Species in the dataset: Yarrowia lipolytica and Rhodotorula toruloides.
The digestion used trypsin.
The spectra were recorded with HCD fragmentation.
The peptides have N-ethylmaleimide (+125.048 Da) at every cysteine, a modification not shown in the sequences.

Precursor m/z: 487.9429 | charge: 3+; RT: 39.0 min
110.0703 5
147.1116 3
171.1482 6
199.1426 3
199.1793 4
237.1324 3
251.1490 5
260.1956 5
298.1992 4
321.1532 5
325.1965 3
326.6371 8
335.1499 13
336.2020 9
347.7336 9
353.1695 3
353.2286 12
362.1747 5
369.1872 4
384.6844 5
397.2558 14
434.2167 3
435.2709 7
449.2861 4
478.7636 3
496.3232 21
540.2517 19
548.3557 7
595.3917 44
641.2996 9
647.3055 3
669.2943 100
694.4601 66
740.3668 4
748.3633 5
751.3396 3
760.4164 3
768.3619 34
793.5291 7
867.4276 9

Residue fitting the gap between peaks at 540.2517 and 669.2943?
Taking the difference yields 129.0426, in agreement with glutamate (E), residue mass 129.0426.

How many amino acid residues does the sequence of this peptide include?
It contains 13 residues.

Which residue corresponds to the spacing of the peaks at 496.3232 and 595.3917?
The distance between the peaks is 99.0685, which fits the residue mass of valine (V), 99.0684.

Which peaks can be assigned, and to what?
110.0703 Imm-H; 147.1116 y1; 171.1482 int VV-28; 199.1426 int VV; 237.1324 b2-17; 251.1490 int HL; 260.1956 y2; 298.1992 y5^2+; 326.6371 b6-17^2+; 335.1499 b6^2+; 336.2020 int VVH; 347.7336 y6^2+; 369.1872 b3; 384.6844 b7^2+; 397.2558 y3; 434.2167 b8^2+; 435.2709 int VVVH; 449.2861 int VVHL; 496.3232 y4; 540.2517 b5; 595.3917 y5; 641.2996 a6; 669.2943 b6; 694.4601 y6; 740.3668 a7; 751.3396 b7-17; 768.3619 b7; 793.5291 y7; 867.4276 b8

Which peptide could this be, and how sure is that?
1) RPDGNEVVVVHLK [0.99]

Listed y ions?
y1, y2, y3, y4, y5, y6 and y7.

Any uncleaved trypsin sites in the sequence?
No missed cleavages.